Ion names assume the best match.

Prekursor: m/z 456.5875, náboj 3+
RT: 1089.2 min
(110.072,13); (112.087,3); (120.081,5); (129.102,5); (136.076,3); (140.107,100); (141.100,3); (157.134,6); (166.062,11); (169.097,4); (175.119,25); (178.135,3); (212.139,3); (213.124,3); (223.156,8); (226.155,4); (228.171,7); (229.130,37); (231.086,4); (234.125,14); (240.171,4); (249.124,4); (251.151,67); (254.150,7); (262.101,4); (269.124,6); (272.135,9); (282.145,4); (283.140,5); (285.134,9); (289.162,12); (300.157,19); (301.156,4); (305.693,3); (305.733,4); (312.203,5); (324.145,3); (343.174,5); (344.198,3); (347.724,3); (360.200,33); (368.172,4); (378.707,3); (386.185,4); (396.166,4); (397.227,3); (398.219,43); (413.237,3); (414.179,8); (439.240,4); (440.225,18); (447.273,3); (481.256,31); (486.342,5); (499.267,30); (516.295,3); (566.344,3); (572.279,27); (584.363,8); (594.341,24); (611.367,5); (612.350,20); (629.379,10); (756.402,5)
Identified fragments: {"110.072": "imm(H)", "112.087": "imm(R-NH3)", "120.081": "imm(F)", "169.097": "internal PA", "175.119": "y1+", "223.156": "a2+", "229.130": "y4++", "249.124": "internal FT", "251.151": "b2+", "272.135": "y2-NH3+", "283.140": "internal PAN", "285.134": "internal HF", "289.162": "y2+", "300.157": "internal K(prop)D", "343.174": "y3-NH3+", "360.200": "y3+", "368.172": "internal HFT-H2O", "378.707": "y6++", "386.185": "internal HFT", "398.219": "b3+", "413.237": "internal IK(prop)D", "439.240": "y4-H2O+", "440.225": "y4-NH3+", "481.256": "b4-H2O+", "499.267": "b4+", "572.279": "y5+", "594.341": "b5-H2O+", "612.350": "b5+", "756.402": "y6+"}
Peptide: LHFTIK(prop)DPANR [probable]
Modifications: propionylation on K6; Monoisotopic mass: 1366.7357 Da; Explained intensity: 64%; Backbone bonds with an ion: 9 of 10; Measured neutral mass: 1366.741 Da; Order taken from the database: L1-H2

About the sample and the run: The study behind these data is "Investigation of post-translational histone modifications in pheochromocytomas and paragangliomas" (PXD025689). Sample: Homo sapiens. Recorded for this sample: extract: histone enrichment, propionylation and phenyl isocyanate derivatisation. Proteins were subjected to digestion with trypsin. The experiment used Q Exactive HF as its mass spectrometer.